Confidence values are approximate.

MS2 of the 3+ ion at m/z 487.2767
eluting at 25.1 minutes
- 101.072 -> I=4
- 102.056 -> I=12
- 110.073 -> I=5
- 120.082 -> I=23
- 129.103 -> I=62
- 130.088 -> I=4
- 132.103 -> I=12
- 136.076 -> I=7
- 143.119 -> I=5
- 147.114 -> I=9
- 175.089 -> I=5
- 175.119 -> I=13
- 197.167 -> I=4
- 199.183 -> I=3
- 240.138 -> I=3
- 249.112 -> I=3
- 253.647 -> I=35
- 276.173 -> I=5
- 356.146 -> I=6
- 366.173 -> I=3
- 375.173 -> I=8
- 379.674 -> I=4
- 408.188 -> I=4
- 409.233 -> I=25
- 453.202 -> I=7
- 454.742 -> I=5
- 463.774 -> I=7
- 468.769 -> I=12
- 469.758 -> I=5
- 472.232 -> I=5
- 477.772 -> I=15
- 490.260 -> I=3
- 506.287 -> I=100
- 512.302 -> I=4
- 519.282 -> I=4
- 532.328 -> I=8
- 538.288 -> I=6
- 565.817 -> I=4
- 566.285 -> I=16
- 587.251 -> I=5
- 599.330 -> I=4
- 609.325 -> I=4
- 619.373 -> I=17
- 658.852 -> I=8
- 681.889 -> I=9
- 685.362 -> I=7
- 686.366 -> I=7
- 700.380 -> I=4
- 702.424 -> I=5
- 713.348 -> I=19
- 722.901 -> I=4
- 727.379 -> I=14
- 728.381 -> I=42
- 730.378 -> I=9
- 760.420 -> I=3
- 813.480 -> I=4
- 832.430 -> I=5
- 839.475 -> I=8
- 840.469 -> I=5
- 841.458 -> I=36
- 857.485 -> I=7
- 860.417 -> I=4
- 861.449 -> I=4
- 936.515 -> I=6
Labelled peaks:
y1 +R: 175.119
y3 +PH: 409.233
y4 +P: 506.287
y4^2: 253.647
y5 +L: 619.373
y11^2: 681.889
b4: 453.202
b5 +I: 566.285
b6 +F: 713.348
b7 +K: 841.458
b8^2 +L: 477.772
b8-H2O: 936.515
b8-H2O^2: 468.769
b10-H2O^2: 565.817
a5: 538.288
a6: 685.362
internal FK: 276.173
internal PEE: 356.146
immonium E: 102.056
immonium H: 110.073
immonium F: 120.082
Possible sequences:
1) PPEEIFKLPPHR (prob. 99%)
Formula: C69H106N18O17
Theoretical neutral mass: 1458.7983 Da
Precursor error: +6.8 ppm
Explained intensity: 53%
Bond coverage: 8 of 11
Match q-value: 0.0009
Precursor neutral mass: 1458.808 Da

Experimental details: Organism: Desulfofundulus sp. TPOSR. Experimental condition: strain: TPOSR (DSM 110707); genome: GCF_011393055.1; material: cells; treatment: methanol (20 mM) as electron donor; time: mid-exponential phase. Protease used: trypsin. The measurements used Orbitrap Exploris 480 as the mass spectrometer and HCD for fragmentation.